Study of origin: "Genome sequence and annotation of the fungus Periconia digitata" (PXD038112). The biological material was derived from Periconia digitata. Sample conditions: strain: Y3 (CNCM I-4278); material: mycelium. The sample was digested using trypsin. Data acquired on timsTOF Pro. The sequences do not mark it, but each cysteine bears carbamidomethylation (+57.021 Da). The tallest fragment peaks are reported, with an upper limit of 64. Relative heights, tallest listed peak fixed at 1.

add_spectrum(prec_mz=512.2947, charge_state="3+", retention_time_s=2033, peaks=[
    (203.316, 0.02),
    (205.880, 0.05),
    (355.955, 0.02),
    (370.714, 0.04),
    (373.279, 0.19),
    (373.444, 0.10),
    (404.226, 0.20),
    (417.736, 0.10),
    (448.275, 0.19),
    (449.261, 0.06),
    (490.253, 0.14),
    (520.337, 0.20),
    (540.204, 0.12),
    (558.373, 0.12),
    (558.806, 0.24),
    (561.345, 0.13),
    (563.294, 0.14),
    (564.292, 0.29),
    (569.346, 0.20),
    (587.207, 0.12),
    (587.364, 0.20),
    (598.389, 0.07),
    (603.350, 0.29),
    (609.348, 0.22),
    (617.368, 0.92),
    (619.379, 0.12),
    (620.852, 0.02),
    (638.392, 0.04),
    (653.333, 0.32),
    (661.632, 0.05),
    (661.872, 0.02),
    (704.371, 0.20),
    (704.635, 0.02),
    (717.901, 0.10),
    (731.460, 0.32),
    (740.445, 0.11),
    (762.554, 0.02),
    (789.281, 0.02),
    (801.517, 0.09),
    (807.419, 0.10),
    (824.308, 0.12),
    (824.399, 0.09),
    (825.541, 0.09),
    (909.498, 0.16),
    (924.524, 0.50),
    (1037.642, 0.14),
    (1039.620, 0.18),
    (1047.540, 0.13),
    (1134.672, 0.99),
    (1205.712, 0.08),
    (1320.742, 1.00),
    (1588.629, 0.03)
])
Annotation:
m/z 404.226: y3-NH3+
m/z 603.350: y11++
m/z 617.368: y5+
m/z 924.524: y8+
m/z 1037.642: y9+
m/z 1134.672: y10+
m/z 1205.712: y11+
m/z 1320.742: y12+
Candidate sequences:
* TLDAPLGHIPVFVR, 0.90
PTMs: none
Theoretical neutral mass: 1533.8667 Da
Precursor error: -2.9 ppm
Share of listed intensity explained: 44%
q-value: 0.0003
From protein: alpha-glucosidase (PDIGIT_LOCUS1610, A0A9W4U4C5)
Location: 912-925
Protein's organism: Periconia digitata
Residues whose order the peaks leave open: T1-L2, G7-I9, P10-R14